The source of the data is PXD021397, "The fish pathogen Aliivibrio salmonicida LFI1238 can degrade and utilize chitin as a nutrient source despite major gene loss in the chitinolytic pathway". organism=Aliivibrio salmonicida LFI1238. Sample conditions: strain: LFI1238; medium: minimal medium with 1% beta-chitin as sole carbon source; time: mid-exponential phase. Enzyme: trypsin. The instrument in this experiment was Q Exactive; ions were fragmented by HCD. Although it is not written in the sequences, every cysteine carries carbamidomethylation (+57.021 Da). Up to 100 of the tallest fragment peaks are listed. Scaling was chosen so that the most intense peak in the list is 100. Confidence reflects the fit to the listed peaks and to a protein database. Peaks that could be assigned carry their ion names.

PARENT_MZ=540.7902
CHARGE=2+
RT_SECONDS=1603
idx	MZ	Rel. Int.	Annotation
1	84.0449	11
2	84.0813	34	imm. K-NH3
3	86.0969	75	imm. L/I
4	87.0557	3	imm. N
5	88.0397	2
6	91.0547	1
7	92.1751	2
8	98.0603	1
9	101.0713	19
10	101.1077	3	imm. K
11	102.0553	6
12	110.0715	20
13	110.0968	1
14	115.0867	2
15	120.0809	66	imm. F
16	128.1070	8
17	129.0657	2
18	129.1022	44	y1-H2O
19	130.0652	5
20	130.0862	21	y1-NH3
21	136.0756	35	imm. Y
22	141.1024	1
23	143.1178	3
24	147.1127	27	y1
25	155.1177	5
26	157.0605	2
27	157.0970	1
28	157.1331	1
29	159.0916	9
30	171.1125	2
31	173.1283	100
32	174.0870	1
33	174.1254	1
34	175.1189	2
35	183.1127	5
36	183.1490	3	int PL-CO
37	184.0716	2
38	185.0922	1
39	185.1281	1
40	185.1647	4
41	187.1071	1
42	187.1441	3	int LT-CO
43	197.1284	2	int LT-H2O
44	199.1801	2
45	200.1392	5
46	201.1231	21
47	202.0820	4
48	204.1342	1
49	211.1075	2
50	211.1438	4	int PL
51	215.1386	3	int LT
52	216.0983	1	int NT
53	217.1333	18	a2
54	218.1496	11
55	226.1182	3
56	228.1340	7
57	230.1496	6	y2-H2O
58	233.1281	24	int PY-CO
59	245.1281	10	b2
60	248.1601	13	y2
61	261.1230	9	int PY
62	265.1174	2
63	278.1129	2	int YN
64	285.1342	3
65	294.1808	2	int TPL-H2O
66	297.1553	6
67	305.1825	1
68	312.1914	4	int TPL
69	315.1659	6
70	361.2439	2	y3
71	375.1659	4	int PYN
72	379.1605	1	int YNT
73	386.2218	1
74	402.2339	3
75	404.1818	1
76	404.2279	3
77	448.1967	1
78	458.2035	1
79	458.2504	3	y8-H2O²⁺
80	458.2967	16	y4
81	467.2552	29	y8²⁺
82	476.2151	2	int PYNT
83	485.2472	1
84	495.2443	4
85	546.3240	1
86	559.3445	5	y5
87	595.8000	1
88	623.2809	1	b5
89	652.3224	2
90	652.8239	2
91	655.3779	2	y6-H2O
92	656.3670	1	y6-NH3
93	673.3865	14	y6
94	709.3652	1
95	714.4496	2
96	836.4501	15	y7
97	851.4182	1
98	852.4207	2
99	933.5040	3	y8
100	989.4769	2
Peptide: FPYNTPLTK
Reliability: secure
Modified residues: none; Molecular formula: C52H77N11O14; Calculated monoisotopic mass: 1079.5651 Da; Bonds covered: 8 of 8; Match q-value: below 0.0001; Protein match: asparagine synthase (glutamine-hydrolyzing) (asnB, B6EHL2); Location: 485-493; Order taken from the database: none